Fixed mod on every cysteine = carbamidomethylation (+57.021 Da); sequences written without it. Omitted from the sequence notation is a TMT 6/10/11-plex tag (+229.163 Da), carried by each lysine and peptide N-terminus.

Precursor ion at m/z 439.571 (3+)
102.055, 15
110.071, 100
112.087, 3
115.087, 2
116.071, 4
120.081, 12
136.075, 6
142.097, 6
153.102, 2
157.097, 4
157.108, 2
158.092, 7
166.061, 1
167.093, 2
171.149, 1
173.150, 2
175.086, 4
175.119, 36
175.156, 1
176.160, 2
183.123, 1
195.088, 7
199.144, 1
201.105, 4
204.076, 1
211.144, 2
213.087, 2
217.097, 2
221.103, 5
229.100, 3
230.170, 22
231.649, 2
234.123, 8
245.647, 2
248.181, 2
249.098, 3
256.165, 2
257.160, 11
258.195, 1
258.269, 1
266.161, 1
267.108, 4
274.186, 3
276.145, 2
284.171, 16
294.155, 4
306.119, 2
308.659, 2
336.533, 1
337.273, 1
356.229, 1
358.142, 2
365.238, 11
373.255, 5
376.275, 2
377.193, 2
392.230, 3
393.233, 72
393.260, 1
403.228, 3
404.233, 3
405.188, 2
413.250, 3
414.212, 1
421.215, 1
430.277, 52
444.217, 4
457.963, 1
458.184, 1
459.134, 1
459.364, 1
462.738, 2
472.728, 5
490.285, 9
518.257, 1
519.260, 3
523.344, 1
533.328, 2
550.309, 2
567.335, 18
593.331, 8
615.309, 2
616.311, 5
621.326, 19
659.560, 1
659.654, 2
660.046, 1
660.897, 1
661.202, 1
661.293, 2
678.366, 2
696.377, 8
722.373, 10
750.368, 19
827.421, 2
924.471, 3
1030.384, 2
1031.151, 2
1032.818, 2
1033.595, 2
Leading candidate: YPMEHGVVR (confidence 99%)
Elemental formula: C56[13C]4H94N15[15N]O15S
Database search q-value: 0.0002
Source protein: Beta-centractin (Actr1b, Q8R5C5)
Location: 73-81
Species: Mus musculus
Measured neutral mass: 1315.691 Da
Order not shown by the fragments: none
Peak identities: imm. E = 102.055; imm. H = 110.071; imm. R-17 = 112.087; imm. Y = 136.075; int. GV = 157.097; y1-18 = 157.108; y1-17 = 158.092; int. HG-28 = 167.093; int. VV-28 = 171.149; y1 = 175.119; int. HG = 195.088; int. VV = 199.144; int. PM-28 = 201.105; int. PM = 229.100; intact tag = 230.170; int. EH-18 = 249.098; int. GVV = 256.165; y2-17 = 257.160; int. EH = 267.108; y2 = 274.186; y5^2+ = 284.171; int. HGV = 294.155; y3-17 = 356.229; int. PME = 358.142; a1 = 365.238; y3 = 373.255; b1 = 393.233; y4-17 = 413.250; y7^2+ = 414.212; y4 = 430.277; b5^2+ = 444.217; y8^2+ = 462.738; b6^2+ = 472.728; b2 = 490.285; y5-17 = 550.309; y5 = 567.335; a3 = 593.331; b3 = 621.326; y6-18 = 678.366; y6 = 696.377; a4 = 722.373; b4 = 750.368; y7 = 827.421; y8 = 924.471

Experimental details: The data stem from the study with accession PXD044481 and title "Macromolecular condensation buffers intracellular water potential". This sample is of Mus musculus origin. Conditions of this sample: material: primary lung fibroblasts; tmt channels: control, hypoosmotic, hyperosmotic, low temperature, high temperature (duplicates) mixed in one run. Digestion protease: trypsin. Peptides were fragmented with HCD and the spectra were recorded on Q Exactive.